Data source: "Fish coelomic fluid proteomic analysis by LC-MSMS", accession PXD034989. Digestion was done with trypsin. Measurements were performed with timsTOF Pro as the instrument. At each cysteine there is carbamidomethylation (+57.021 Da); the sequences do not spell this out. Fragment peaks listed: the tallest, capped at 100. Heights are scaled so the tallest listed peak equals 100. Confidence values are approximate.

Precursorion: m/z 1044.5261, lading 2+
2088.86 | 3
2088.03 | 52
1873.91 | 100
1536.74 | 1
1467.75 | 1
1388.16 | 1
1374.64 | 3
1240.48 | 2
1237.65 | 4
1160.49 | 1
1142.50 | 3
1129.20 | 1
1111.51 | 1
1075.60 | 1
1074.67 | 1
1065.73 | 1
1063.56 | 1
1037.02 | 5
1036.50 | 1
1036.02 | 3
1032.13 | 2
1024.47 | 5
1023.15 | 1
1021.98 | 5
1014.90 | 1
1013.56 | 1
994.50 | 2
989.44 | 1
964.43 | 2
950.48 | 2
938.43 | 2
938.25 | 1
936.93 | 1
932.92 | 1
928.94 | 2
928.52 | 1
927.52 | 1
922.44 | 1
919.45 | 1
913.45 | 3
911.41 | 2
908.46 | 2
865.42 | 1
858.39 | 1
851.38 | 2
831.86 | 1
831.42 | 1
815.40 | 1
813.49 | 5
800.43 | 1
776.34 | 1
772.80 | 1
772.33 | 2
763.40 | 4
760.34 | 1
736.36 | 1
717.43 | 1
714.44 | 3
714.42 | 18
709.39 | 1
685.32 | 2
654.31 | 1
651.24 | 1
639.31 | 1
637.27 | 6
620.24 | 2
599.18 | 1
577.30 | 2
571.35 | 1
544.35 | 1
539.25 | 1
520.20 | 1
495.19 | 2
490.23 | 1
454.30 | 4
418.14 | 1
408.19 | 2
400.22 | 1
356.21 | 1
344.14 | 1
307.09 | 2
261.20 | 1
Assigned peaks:
y4 454.30
y6 714.42
y7 813.49
y8 927.52
y10 1237.65
y13++ 815.40
y15 1873.91
b6 736.36
b7 851.38
b11 1374.64
y15-NH3++ 928.94
p-NH3++ 1036.02
p 2088.03
internal PFY 408.19
y8 M+1 928.52
Top hit: TLPFYNDYFNVPYPLPK, 0.99
Molecular formula: C104H142N20O26 | Calculated mass: 2087.0404 Da | Mass error: -1.3 ppm | Bond coverage: 8 of 16 | Order not shown by the fragments: T1-L2, P3-F4, Y5-N6, Y8-F9, P12-Y13, P14-K17